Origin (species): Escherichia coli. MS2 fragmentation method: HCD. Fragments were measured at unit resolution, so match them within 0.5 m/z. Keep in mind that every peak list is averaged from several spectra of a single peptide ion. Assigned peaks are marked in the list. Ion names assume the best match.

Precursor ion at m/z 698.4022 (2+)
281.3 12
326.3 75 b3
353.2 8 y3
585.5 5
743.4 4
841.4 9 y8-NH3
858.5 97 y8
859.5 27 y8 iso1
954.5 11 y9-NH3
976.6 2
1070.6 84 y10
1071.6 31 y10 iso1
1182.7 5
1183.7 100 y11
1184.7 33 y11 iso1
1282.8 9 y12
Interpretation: LVLVLNC(cam)GSSSL(+6)K
Assignment confidence: fairly high, 90%
Other possibilities: none found
Molecular formula: C54[13C]6H108N16O19S
Calculated monoisotopic mass: 1394.7899 Da
Intensity explained: 95%
Cleavages seen: 5 of 12
Protein: Acetate kinase (ackA, P0A6A3)
Stretches of unproven order: V4-L5, N6-S10, S11-K13